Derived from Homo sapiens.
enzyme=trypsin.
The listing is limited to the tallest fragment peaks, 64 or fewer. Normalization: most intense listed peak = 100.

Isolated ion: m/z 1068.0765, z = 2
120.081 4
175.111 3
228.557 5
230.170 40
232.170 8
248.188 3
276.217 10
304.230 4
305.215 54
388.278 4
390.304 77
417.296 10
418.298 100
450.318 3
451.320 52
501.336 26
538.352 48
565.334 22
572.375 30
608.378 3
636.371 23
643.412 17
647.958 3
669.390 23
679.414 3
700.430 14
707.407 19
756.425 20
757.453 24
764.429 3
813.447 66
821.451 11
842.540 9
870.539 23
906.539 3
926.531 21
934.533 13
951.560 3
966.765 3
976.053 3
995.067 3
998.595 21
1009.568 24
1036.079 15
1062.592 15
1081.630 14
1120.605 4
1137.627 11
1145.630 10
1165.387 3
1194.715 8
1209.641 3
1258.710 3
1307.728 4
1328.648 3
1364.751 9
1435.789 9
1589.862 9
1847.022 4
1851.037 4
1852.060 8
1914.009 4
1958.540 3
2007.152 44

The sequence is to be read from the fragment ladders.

The neutral mass of the precursor (m/z 1068.0765, 2+) is 2134.138 Da.

Reading the y ions from the C-terminus, with water plus a proton (19.018) as the start:
y1 451.320: +432.302 = K(+304.21)
y2 538.352: +87.032 = S
y3 669.390: +131.038 = M
y4 756.425: +87.035 = S
y5 813.447: +57.022 = G
y6 926.531: +113.084 = L/I
From: last y ion; to: whole peptide (MH+); difference: 1208.61 = an unread stretch

b fragments, read from the N-terminus, starting with one proton (1.007):
b1 418.298: +417.291 = L/I with the terminal +304.21
b2 565.334: +147.036 = M(+15.99)
b3 636.371: +71.037 = A
b4 707.407: +71.036 = A
b5 764.429: +57.022 = G
b6 821.451: +57.022 = G
b7 934.533: +113.082 = L/I
b8 1062.592: +128.059 = Q

The complement of y 926.531 lies 147.03 from b 1062.592: M(+15.99)

Answer: the peptide is (tmtpro)-IM(ox)AAGGLQM(ox)IGSMSK(tmtpro), with calculated mass 2134.145 Da. Telling L from I takes more than these masses.

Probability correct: 99%
Assigned peaks: 305.215 (intact tag); 390.304 (a1); 418.298 (b1); 451.320 (y1); 501.336 (b2-64); 538.352 (y2); 565.334 (b2); 572.375 (b3-64); 608.378 (a3); 636.371 (b3); 643.412 (b4-64); 669.390 (y3); 679.414 (a4); 700.430 (b5-64); 707.407 (b4); 756.425 (y4); 757.453 (b6-64); 764.429 (b5); 813.447 (y5); 821.451 (b6); 870.539 (b7-64); 906.539 (a7); 926.531 (y6); 934.533 (b7); 998.595 (b8-64); 1009.568 (y7-64); 1036.079 (precursor-64^2); 1062.592 (b8); 1137.627 (y8-64); 1145.630 (b9-64); 1258.710 (b10-64); 1307.728 (y10-64); 1364.751 (y11-64); 1435.789 (y12-64)